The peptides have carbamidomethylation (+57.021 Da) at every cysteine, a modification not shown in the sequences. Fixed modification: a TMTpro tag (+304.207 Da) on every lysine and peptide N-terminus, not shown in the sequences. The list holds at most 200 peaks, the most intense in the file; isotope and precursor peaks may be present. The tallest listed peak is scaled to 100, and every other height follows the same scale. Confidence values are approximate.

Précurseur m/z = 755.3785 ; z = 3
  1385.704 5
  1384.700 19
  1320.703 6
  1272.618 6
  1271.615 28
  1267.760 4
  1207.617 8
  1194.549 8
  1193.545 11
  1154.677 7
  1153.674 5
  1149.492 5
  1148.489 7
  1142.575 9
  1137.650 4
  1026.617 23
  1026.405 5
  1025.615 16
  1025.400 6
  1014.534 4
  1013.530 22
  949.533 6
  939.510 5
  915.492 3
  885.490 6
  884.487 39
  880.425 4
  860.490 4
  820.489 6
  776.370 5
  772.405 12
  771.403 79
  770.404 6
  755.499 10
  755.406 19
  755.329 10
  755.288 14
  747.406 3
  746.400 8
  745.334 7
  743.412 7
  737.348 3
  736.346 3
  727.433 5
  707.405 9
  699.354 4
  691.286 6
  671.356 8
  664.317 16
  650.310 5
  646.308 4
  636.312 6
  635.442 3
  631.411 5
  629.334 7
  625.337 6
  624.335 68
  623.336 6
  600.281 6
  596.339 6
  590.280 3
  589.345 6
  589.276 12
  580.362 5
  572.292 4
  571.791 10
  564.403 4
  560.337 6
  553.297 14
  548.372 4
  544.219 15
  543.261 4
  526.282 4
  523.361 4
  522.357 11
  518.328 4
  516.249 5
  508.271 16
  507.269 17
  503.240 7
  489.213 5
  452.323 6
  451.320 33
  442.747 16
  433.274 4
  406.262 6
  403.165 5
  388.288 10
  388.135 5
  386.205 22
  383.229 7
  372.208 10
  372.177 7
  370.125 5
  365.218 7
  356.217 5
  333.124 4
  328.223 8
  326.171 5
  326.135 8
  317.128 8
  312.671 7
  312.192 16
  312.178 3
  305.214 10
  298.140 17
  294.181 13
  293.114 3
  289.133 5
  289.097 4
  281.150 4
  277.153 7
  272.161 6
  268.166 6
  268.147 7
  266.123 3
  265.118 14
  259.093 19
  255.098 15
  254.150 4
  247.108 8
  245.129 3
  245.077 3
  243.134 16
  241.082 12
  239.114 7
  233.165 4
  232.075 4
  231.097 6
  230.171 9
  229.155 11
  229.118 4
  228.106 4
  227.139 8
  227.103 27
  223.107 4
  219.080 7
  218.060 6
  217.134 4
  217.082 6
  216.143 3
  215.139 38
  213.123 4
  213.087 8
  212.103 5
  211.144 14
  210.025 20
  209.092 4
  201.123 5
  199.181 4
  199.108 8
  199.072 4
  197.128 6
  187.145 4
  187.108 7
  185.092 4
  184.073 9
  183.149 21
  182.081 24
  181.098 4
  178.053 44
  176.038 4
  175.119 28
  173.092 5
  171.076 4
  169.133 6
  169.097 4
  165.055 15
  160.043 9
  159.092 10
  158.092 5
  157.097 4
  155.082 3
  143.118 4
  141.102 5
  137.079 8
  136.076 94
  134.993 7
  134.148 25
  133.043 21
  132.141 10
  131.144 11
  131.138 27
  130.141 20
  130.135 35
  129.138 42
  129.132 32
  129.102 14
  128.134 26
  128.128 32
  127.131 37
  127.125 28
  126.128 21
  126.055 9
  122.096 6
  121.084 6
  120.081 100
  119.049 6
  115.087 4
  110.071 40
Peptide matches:
1. TM[Oxidation]AFLEEELPITACGVY (very high)
Formula: C95[13C]7H159N19[15N]2O32S2
Calculated mass: 2263.1077 Da
Mass error: +2.6 ppm
Intensity explained: 47%
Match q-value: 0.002
Protein: Pregnancy zone protein (Pzp, Q61838)
Position in protein: 236-252
Protein's organism: Mus musculus
Peptide ends: one end was not made by the enzyme
Order not shown by the fragments: P10-G15
Fragment annotation:
120.081 imm. F
121.084 imm. F isotope
126.128 tag reporter
127.125 tag reporter
127.131 tag reporter
128.128 tag reporter
128.134 tag reporter
129.132 tag reporter
129.138 tag reporter
130.135 tag reporter
130.141 tag reporter
131.138 tag reporter
131.144 tag reporter
132.141 tag reporter
133.043 imm. C(cam)
134.148 tag reporter
136.076 imm. Y
137.079 imm. Y isotope
182.081 y1
281.150 y2
289.097 internal ACG
294.181 internal PIT-H2O
305.214 tag ion
312.192 internal PIT
317.128 internal CGV
333.124 internal TAC
370.125 internal EEE-H2O
372.177 internal LEE
383.229 internal PITA
388.135 internal EEE
406.262 b1
543.261 internal PITAC
553.297 b2
560.337 b3-CH4SO
596.339 a3
600.281 internal PITACG
624.335 b3
625.337 b3 isotope
707.405 b4-CH4SO
743.412 a4
771.403 b4
772.405 b4 isotope
820.489 b5-CH4SO
880.425 y8
884.487 b5
885.490 b5 isotope
949.533 b6-CH4SO
1013.530 b6
1014.534 b6 isotope
1142.575 b7
1207.617 b8-CH4SO
1271.615 b8
1272.618 b8 isotope
1320.703 b9-CH4SO
1384.700 b9
1385.704 b9 isotope

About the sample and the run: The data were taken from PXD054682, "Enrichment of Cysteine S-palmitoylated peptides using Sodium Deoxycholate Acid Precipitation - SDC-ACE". Species listed for the study: Acyrthosiphon pisum and Mus musculus. Sample details: material: tissue membrane protein fraction (pooled TMT mix of six tissues); tmt channels: kidney, heart, brain, liver, brown adipose tissue, white adipose tissue (2 replicates each), tissue mixture; extract: SDC-ACE enriched de-palmitoylated peptides; method: TMTpro labelling, high pH RP fractionation, Orbitrap Exploris 480, HCD; fraction: high pH fraction 04. For digestion, trypsin was used. Dissociation method: HCD.